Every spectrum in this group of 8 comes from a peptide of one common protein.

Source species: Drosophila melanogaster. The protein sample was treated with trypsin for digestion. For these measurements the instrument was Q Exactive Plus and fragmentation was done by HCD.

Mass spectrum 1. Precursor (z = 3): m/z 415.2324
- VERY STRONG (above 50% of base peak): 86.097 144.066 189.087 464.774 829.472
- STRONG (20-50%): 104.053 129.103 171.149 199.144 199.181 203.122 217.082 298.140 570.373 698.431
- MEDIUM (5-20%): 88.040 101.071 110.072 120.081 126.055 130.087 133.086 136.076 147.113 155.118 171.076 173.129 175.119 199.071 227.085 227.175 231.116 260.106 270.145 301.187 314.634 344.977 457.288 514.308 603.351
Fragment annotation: 86.097 immonium L/I, 88.040 a1+, 101.071 immonium Q, 104.053 immonium M, 129.103 y1-H2O+, 130.087 y1-NH3+, 147.113 y1+, 171.149 int. VV-CO, 189.087 a2+, 199.071 b2-H2O+, 199.144 int. VV, 203.122 int. VM-CO, 217.082 b2+, 231.116 int. VM, 260.106 int. MQ, 298.140 b3-H2O+, 301.187 y3+, 457.288 y4+, 464.774 y8++, 514.308 y9++, 570.373 y5+, 698.431 y6+, 829.472 y7+
Assignment: DTVVMQLRPGK
Probability correct: 99%

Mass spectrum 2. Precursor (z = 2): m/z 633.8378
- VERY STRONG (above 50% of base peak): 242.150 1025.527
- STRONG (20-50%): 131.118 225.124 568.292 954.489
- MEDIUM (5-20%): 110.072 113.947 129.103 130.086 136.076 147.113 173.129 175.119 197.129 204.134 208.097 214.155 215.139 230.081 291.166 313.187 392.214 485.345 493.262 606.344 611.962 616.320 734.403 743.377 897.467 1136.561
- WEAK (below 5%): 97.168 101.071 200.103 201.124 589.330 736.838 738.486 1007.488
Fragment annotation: 101.071 immonium Q, 129.103 y1-H2O+, 130.086 y1-NH3+, 136.076 immonium Y, 147.113 y1+, 197.129 int. LT-H2O, 200.103 int. QA, 204.134 y2+, 214.155 a2+, 215.139 int. LT, 225.124 b2-NH3+, 242.150 b2+, 291.166 y3+, 313.187 b3+, 392.214 y4+, 493.262 y5+, 568.292 y11-H2O++, 606.344 y6+, 734.403 y7+, 897.467 y8+, 954.489 y9+, 1025.527 y10+, 1136.561 y11-NH3+
Assignment: LQAGYQLTTSGK
Probability correct: 99%

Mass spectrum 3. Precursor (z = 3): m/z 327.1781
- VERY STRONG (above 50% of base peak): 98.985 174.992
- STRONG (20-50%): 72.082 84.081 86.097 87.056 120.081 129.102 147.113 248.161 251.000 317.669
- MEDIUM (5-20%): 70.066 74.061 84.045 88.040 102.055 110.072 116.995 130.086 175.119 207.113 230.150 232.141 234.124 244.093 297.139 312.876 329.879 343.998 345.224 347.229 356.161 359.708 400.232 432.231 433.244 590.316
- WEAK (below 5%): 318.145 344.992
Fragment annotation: 72.082 immonium V, 74.061 y1++, 84.045 immonium E-H2O, 84.081 immonium K-NH3, 87.056 a1+, 102.055 immonium E, 120.081 immonium F, 129.102 y1-H2O+, 130.086 y1-NH3+, 147.113 y1+, 230.150 y2-H2O+, 234.124 a2+, 248.161 y2+, 347.229 y3+, 359.708 y6++, 433.244 y7++, 590.316 y5+
Assignment: NFKNEVTK
Probability correct: 99%

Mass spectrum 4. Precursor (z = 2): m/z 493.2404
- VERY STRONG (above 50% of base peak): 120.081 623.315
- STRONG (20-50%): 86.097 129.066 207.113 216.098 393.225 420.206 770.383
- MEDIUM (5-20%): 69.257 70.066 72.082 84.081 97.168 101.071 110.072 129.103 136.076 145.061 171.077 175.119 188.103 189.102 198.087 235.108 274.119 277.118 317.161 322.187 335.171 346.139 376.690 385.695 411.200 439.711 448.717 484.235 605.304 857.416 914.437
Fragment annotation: 101.071 a2+, 120.081 immonium F, 129.066 b2+, 145.061 int. GS, 175.119 y1+, 188.103 a3+, 198.087 b3-H2O+, 207.113 int. SF-CO, 216.098 b3+, 235.108 int. SF, 277.118 int. FE, 322.187 y2+, 376.690 y6-H2O++, 385.695 y6++, 393.225 y3+, 420.206 y7-H2O++, 448.717 y8-H2O++, 484.235 parent-H2O++, 605.304 y5-H2O+, 623.315 y5+, 770.383 y6+, 857.416 y7+, 914.437 y8+
Assignment: AGSFETAFR
Probability correct: 99%

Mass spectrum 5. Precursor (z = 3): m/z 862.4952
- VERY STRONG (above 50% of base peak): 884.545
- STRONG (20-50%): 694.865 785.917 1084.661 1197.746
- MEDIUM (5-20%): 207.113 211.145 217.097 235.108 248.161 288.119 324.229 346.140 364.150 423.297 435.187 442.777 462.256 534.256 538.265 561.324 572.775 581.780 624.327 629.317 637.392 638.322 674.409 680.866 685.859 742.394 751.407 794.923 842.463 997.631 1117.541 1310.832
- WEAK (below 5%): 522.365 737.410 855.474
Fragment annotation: 207.113 a2+, 211.145 int. IP, 217.097 b2-H2O+, 235.108 b2+, 248.161 y2+, 288.119 int. SEA, 324.229 int. IPL, 346.140 b3-H2O+, 364.150 b3+, 423.297 int. PLLV, 435.187 b4+, 442.777 y8++, 462.256 y4+, 522.365 int. PLLVV, 534.256 b5+, 538.265 b9++, 561.324 y5+, 572.775 b10-H2O++, 581.780 b10++, 629.317 b11-H2O++, 637.392 int. PLLVVD, 638.322 b11++, 674.409 y6+, 685.859 b12-H2O++, 694.865 b12++, 751.407 b13++, 785.917 b14-H2O++, 794.923 b14++, 842.463 b15-H2O++, 884.545 y8+, 997.631 y9+, 1084.661 y10+, 1197.746 y11+, 1310.832 y12+
Assignment: FSEAVEKFHSILISIPLLVVDTK
Probability correct: 99%

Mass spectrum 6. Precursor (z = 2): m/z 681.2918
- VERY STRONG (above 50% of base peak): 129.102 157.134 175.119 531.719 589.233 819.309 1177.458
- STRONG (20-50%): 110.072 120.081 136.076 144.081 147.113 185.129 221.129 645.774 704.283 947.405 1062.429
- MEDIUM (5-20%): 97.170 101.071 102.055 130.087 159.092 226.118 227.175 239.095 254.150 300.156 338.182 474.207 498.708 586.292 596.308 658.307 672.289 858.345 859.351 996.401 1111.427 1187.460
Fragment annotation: 157.134 a2+, 159.092 immonium W, 175.119 y1+, 185.129 b2+, 300.156 b3+, 474.207 y6++, 531.719 y7++, 589.233 y8++, 645.774 y9++, 658.307 b6+, 672.289 parent-H2O++, 704.283 y4+, 819.309 y5+, 947.405 y6+, 1062.429 y7+, 1177.458 y8+, 1187.460 b9+
Assignment: ALDDKDC(+125.05)WDR
Probability correct: 99%

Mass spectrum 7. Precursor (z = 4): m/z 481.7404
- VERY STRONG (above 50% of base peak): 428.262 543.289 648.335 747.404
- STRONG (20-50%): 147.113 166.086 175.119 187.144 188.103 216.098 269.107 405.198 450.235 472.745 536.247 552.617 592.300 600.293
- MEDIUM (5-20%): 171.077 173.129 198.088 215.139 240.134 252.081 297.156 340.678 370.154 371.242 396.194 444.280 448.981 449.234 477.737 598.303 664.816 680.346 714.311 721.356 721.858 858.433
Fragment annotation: 175.119 y1+, 269.107 b2+, 340.678 y6++, 370.154 b3+, 371.242 y3+, 396.194 y7-H2O++, 405.198 y7++, 428.262 y4+, 448.981 y15++++, 449.234 y15++++ isotope, 536.247 y9++, 543.289 y5+, 552.617 y14+++, 598.303 y15+++, 600.293 y10++, 664.816 y11++, 680.346 y6+, 721.356 y12++, 721.858 y12++ isotope
Assignment: MHTLLEKFDEHDGPVR
Probability correct: 99%

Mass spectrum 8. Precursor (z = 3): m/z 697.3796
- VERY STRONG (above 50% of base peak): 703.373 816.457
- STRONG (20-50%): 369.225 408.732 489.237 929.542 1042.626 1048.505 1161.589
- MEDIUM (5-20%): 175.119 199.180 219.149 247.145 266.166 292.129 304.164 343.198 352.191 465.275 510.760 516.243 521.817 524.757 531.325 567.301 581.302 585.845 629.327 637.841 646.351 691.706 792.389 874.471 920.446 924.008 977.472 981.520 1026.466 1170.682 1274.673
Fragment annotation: 175.119 y1+, 266.166 y4++, 292.129 int. QY, 304.164 y2+, 343.198 b3+, 352.191 y6++, 408.732 y7++, 465.275 y8++, 489.237 b9++, 516.243 b10-NH3++, 521.817 y9++, 524.757 b10++, 531.325 y4+, 581.302 b11++, 585.845 y11++, 629.327 b6+, 637.841 b12++, 646.351 y5+, 691.706 parent-NH3+++, 703.373 y6+, 792.389 b7+, 816.457 y7+, 874.471 y16++, 920.446 b8+, 924.008 y17++, 929.542 y8+, 977.472 b9+, 981.520 y18++, 1042.626 y9+, 1048.505 b10+, 1161.589 b11+, 1170.682 y11+, 1274.673 b12+
Assignment: KDVSAQYQGALLLGDVKER
Probability correct: 99%

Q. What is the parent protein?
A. Coatomer subunit alpha (alphaCOP, O77285).

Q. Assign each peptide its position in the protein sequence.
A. MHTLLEKFDEHDGPVR (40-55), DTVVMQLRPGK (354-364), NFKNEVTK (439-446), ALDDKDCWDR (666-675), KDVSAQYQGALLLGDVKER (726-744), AGSFETAFR (943-951), LQAGYQLTTSGK (1020-1031), FSEAVEKFHSILISIPLLVVDTK (1032-1054).

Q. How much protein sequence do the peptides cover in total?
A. 9% of the protein: 108 of 1234 residues.